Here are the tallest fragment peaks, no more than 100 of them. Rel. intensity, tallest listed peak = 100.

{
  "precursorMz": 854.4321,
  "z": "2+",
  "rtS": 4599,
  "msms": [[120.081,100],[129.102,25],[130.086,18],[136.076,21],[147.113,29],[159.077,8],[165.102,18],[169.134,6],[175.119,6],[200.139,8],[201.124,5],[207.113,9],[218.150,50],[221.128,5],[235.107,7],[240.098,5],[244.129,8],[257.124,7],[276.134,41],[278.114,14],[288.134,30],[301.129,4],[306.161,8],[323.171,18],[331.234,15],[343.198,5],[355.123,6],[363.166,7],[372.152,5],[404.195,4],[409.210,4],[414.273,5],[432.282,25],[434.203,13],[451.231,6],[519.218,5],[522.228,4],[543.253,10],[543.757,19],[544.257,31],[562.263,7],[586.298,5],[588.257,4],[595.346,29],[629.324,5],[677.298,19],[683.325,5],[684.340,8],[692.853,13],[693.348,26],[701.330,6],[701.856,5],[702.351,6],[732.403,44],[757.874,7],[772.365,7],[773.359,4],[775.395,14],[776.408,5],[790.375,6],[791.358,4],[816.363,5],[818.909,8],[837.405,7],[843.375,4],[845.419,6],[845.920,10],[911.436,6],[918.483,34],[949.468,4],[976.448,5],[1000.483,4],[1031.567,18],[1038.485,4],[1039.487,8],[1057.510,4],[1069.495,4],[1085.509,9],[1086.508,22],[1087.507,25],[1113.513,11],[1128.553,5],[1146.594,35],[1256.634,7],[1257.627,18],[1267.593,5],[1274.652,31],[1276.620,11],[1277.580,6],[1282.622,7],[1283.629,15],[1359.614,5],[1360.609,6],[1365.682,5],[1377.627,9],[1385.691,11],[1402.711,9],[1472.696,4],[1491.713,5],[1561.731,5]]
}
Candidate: ASFQQDLWHYTIAK
Match probability: 90%
Modifications: none; Molecular formula: C80H114N20O22; Bonds covered: 13 of 13
Explained peaks:
immonium F: 120.081
y1-H2O: 129.102
y1-NH3: 130.086
immonium Y: 136.076
y1: 147.113
b2: 159.077
y2-H2O: 200.139
y2-NH3: 201.124
internal SF-CO: 207.113
y2: 218.150
internal SF: 235.107
internal QQ: 257.124
internal FQ: 276.134
b3-H2O: 288.134
internal HY: 301.129
y3: 331.234
internal SFQ: 363.166
internal QQD: 372.152
internal FQQ: 404.195
y4-H2O: 414.273
y4: 432.282
b4: 434.203
y7-NH3++: 451.231
internal FQQD: 519.218
internal QDLW: 543.253
b5: 562.263
internal WHYT: 588.257
y5: 595.346
y11-H2O++: 692.853
y11-NH3++: 693.348
y11++: 701.856
y6: 732.403
b7-H2O: 772.365
y12++: 775.395
b7: 790.375
y13++: 818.909
parent-H2O++: 845.419
parent-NH3++: 845.920
y7: 918.483
b8: 976.448
y8: 1031.567
a9: 1085.509
b9: 1113.513
y9: 1146.594
y10-H2O: 1256.634
y10-NH3: 1257.627
y10: 1274.652
b11-H2O: 1359.614
b11-H2O isotope: 1360.609
b11: 1377.627
y11-NH3: 1385.691
y11: 1402.711
b12-H2O: 1472.696
b13: 1561.731

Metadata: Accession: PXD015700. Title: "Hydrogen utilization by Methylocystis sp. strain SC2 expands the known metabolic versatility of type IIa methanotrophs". Sample origin: Methylocystis hydrogenophila. The sample: strain: SC2; material: cells. The digest was prepared with trypsin. Data were collected on Q Exactive.